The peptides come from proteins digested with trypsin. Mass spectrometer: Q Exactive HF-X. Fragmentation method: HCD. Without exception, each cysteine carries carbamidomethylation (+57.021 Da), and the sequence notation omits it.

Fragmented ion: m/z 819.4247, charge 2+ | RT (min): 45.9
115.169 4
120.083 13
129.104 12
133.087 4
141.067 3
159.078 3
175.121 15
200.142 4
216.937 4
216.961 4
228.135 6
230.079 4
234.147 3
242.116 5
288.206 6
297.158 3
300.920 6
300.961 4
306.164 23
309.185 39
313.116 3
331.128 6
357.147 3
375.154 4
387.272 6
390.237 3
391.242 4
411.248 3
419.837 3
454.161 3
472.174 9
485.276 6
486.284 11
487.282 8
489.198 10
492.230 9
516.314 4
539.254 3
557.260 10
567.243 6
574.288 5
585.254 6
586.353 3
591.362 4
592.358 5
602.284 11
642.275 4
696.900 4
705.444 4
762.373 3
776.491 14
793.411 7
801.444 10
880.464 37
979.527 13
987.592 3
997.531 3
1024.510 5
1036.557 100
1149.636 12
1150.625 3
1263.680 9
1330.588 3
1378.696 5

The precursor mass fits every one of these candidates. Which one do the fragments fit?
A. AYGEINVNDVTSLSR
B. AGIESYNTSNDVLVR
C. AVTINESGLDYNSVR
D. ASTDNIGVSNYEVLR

D, that is, ASTDNIGVSNYEVLR.

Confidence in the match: very strong
What each peak is: 141.067 is b2-18 | 159.078 is b2 | 175.121 is y1 | 200.142 is internal-NI-28 | 228.135 is internal-NI | 230.079 is internal-DN | 242.116 is b3-18 | 288.206 is y2 | 313.116 is internal-TDN-18 | 331.128 is internal-TDN | 357.147 is b4-18 | 375.154 is b4 | 387.272 is y3 | 472.174 is b5-17 | 489.198 is b5 | 516.314 is y4 | 574.288 is a6 | 585.254 is b6-17 | 602.284 is b6 | 642.275 is b7-17 | 880.464 is y7 | 979.527 is y8 | 1036.557 is y9 | 1149.636 is y10 | 1263.680 is y11 | 1378.696 is y12